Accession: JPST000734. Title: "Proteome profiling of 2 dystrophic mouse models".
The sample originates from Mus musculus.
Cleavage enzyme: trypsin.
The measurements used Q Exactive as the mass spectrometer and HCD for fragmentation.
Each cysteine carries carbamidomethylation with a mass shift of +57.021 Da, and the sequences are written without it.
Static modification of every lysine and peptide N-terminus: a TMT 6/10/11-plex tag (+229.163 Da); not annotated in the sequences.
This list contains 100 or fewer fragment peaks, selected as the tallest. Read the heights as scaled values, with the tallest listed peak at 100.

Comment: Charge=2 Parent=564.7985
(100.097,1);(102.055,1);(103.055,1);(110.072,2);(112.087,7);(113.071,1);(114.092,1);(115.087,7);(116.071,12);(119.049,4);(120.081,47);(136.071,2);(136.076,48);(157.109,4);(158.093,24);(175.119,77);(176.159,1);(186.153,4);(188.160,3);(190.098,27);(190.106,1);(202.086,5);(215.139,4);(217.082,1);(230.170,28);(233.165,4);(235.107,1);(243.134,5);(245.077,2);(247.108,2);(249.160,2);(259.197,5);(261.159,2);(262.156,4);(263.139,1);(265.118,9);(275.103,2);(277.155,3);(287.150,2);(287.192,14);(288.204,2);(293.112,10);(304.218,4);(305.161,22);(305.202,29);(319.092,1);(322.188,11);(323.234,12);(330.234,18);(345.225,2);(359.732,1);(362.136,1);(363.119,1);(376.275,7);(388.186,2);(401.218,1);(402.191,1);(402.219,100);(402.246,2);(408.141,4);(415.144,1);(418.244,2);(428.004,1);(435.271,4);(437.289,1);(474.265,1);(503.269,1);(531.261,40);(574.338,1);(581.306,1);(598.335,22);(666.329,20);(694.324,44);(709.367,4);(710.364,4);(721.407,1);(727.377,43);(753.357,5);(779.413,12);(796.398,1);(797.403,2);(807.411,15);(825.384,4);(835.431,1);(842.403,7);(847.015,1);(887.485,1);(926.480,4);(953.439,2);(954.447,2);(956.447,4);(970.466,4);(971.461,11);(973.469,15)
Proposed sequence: GN[Deamidated]EYIFR, 50%; or GN[Deamidated]EYLFR, 50%
Neutral mass: 1127.582 Da
Explained peaks, assuming the first:
- y1, 175.119
- y2, 322.188
- y3, 435.271
- y4, 598.335
- y5, 727.377
- y6, 842.403
- b1, 287.192
- b2, 402.219
- b3, 531.261
- b4, 694.324
- b5, 807.411
- y1-H2O, 157.109
- y1-NH3, 158.093
- y2-NH3, 305.161
- y3-NH3, 418.244
- y4-NH3, 581.306
- y5-H2O, 709.367
- y6-NH3, 825.384
- a1, 259.197
- a3, 503.269
- a4, 666.329
- a5, 779.413
- int(N[Deamidated]E-CO), 217.082
- int(IF-CO), 233.165
- int(N[Deamidated]E), 245.077
- int(YI-CO), 249.160
- int(IF), 261.159
- int(EY-CO), 265.118
- int(EY-H2O), 275.103
- int(YI), 277.155
- int(EY), 293.112
- int(N[Deamidated]EY), 408.141
- immonium E, 102.055
- immonium R-NH3, 112.087
- immonium F, 120.081
- immonium Y, 136.076
- tag ion, 230.170